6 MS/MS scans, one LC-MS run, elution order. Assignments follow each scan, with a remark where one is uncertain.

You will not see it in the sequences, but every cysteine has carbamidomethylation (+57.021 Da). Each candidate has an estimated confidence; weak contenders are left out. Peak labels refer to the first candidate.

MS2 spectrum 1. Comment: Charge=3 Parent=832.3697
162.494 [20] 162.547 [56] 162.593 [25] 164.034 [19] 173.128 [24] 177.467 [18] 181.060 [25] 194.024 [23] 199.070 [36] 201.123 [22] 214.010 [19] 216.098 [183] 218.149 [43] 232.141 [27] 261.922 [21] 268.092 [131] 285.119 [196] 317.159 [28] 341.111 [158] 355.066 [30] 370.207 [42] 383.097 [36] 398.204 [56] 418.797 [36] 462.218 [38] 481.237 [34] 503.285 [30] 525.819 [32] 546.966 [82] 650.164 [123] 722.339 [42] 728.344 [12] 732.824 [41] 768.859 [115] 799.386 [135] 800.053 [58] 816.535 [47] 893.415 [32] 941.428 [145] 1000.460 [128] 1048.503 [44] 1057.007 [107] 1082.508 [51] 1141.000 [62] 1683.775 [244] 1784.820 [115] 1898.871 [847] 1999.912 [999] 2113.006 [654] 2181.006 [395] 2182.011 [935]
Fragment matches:
199.070  b2-NH3
201.123  y2-NH3
216.098  b2
218.149  y2
285.119  b3-H3PO4
383.097  b3
398.204  b4-H3PO4
462.218  y4
768.859  y14^2
941.428  y17-NH3^2
1000.460  y18^2
1048.503  y19-NH3^2
1057.007  y19^2
1683.775  y15
1784.820  y16
1898.871  y17
1999.912  y18
2113.006  y19
2182.011  y20-H3PO4
Peptide call: SQS[+79.9663]LTNTFSETLRGNTTDDEAK (confidence 0.90)
Modifications: phosphorylation on S3
Molecular formula: C98H160N29O45P
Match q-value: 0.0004
From protein: Synapsin-3 (syn3, A0A6P6K4U1)
Precursor neutral mass: 2494.087 Da

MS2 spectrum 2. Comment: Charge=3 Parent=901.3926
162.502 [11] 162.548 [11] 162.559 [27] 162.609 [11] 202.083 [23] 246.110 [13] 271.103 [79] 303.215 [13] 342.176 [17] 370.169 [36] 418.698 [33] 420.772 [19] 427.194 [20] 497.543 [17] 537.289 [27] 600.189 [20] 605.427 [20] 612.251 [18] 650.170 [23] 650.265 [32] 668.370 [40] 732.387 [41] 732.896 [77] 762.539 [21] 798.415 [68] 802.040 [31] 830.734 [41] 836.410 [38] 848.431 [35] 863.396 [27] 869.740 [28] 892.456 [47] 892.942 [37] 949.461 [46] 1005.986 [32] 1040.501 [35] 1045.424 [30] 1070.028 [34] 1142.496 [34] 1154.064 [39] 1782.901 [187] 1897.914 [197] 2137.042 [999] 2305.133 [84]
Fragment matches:
202.083  b2
271.103  b3-H3PO4
370.169  b4-H3PO4
427.194  b5-H3PO4
537.289  y4
732.387  y13^2
848.431  y15^2
949.461  y17^2
1782.901  y16
1897.914  y17
2137.042  y20-H3PO4
Peptide call: SNS[+79.9663]VGS[+79.9663]LDSTMEGSIISSPRPHQR (confidence 0.75) / S[+79.9663]NSVGS[+79.9663]LDSTMEGSIISSPRPHQR (confidence 0.15)
Same sequence; the site is what is uncertain.
From protein: IQ motif and SEC7 domain-containing protein 1-like isoform X3 (LOC113070736, A0A6P6MTE8)
Precursor neutral mass: 2701.156 Da

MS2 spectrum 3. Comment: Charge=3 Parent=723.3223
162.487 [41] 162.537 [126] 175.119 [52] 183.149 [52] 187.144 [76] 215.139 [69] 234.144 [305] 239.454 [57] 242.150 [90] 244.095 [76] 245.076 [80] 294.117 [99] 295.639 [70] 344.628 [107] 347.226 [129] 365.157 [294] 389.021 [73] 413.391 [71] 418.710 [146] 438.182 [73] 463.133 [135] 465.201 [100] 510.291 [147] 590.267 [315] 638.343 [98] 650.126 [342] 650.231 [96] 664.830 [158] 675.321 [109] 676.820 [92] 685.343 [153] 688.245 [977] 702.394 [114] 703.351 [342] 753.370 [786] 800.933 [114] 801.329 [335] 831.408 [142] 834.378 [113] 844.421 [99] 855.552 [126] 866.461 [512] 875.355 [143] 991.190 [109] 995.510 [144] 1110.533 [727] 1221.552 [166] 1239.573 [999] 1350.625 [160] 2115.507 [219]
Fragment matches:
234.144  y2
242.150  QI internal
244.095  DQ internal
245.076  ED internal
294.117  b3-H3PO4
295.639  b6-H3PO4^2
344.628  b6^2
347.226  y3
365.157  b4-H3PO4
463.133  b4
465.201  b8^2
510.291  y4
590.267  b6-H3PO4
638.343  y5
675.321  y11-H2O^2
688.245  b6
703.351  b7-H3PO4
753.370  y6
801.329  b7
831.408  b8-H3PO4
844.421  y14-H2O^2
866.461  y7
995.510  y8
1110.533  y9
1221.552  y10-H2O
1239.573  y10
Peptide call: S[+79.9663]HSAPQIQEDEIDQYLSK (confidence 0.65) / SHS[+79.9663]APQIQEDEIDQYLSK (confidence 0.35)
Same sequence; the site is what is uncertain.
Precursor neutral mass: 2166.945 Da

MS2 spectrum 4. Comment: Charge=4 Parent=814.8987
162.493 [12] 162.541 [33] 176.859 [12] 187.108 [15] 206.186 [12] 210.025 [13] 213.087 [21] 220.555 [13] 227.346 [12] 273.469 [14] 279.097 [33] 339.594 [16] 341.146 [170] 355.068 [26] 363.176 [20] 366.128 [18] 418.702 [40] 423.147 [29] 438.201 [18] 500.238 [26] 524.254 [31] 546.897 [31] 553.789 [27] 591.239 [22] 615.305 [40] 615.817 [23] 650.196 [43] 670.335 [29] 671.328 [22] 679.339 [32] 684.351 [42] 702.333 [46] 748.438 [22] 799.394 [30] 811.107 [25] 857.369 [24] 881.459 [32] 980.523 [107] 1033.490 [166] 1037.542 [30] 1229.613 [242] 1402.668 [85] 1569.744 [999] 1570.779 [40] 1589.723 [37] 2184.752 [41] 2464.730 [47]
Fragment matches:
187.108  VS internal
213.087  PD internal
279.097  YD internal
341.146  PDQ internal
363.176  y3
366.128  SYD internal
438.201  PDQP internal
500.238  y4
553.789  b10-H2O^2
615.305  y11^2
670.335  y12-H2O^2
679.339  y12^2
684.351  y6
799.394  y7
881.459  b7
980.523  b8
1033.490  y9
1037.542  b9
1229.613  y11
1402.668  b12
1569.744  y14
1570.779  b14-H2O
Peptide call: IPHLQYEVGSYDVSVPDQPVSFDAIHGMR (confidence 0.90)
Modifications: none
Molecular formula: C146H218N38O45S
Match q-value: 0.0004
From protein: Microtubule-associated protein 1B-like isoform X1 (LOC113066880, A0A6P6ME03)
Precursor neutral mass: 3255.566 Da

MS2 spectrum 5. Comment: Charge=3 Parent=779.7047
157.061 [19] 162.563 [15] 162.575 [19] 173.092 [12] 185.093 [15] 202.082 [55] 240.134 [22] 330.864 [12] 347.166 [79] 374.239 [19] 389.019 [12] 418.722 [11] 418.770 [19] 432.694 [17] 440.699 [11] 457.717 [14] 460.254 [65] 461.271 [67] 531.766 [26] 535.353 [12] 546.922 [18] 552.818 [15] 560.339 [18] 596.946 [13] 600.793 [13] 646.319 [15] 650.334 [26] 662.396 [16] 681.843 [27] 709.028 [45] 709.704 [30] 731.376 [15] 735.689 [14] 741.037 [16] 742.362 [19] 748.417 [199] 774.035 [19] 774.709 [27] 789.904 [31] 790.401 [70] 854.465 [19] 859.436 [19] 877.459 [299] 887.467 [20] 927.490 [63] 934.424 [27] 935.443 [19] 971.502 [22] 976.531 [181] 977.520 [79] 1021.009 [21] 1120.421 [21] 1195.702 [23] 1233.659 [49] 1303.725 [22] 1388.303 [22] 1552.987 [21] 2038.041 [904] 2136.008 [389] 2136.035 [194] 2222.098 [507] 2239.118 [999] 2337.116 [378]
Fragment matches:
202.082  b2
374.239  y3
460.254  PSFK internal
461.271  y4
552.818  y10^2
560.339  y5
681.843  b12-H3PO4^2
748.417  y7
774.035  precursor-NH3^3
789.904  y14-H3PO4^2
877.459  y8
927.490  y16-H3PO4^2
976.531  y9
1233.659  y11
2038.041  y18-H3PO4
2136.035  y18
Peptide call: NSPSFKS[+79.9663]FEEKVESTVSNIK (confidence 0.95)
Modifications: phosphorylation on S7
Molecular formula: C99H158N25O38P
Precursor neutral mass: 2336.092 Da

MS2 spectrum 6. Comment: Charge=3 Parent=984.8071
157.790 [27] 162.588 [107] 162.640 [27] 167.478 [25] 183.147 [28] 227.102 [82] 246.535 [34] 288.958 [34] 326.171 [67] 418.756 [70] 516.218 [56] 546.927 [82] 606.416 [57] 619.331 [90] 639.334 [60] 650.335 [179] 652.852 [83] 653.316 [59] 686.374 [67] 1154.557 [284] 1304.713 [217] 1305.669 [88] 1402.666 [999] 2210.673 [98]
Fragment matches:
227.102  PE internal
326.171  PEV internal
516.218  b5
639.334  PGEELL internal
652.852  y12-H3PO4^2
653.316  y11^2
686.374  y6
1154.557  b11
1304.713  y12-H3PO4
1402.666  y12
Peptide call: AMGQQPGEELLPEVAPPPLMT[+79.9663]PDVEVK (confidence 0.60)
Precursor neutral mass: 2951.399 Da

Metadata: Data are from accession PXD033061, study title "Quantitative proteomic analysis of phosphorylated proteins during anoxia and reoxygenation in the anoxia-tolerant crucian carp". This one is from Carassius carassius. Sample details: material: brain; extract: phosphopeptides (TiO2 enrichment). Peptides were generated by digestion with trypsin. Instrument of acquisition: Q Exactive.